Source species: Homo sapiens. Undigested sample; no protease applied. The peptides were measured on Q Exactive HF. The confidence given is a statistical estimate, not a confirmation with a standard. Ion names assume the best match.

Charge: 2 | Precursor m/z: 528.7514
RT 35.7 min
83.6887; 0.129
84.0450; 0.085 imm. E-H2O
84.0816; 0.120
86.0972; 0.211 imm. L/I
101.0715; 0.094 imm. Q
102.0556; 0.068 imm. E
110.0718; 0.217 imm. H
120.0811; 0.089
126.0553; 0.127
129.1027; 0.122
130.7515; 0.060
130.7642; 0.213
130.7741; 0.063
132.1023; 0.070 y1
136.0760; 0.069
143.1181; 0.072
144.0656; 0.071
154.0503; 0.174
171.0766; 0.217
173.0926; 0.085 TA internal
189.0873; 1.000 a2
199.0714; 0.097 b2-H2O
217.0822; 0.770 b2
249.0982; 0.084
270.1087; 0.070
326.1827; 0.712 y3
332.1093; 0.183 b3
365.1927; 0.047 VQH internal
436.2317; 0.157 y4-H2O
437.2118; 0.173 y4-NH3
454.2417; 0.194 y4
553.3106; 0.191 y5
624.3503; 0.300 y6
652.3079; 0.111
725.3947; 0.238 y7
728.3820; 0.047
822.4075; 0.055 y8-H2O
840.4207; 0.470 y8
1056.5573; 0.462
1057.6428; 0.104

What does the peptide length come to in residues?
A total of 10 residues.

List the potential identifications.
SEDTAVQHGL - 99%

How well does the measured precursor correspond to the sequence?
m/z (calc) = 528.7515; error = -0.1 ppm.

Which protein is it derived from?
Interferon-induced protein with tetratricopeptide repeats 3 (IFIT3, O14879), residues 374 to 383.

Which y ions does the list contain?
y1, y3, y4, y5, y6, y7 and y8.

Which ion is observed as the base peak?
The peak at m/z 189.0873 belongs to a2, i.e. the first 2 residues (SE), charge 1+, minus CO.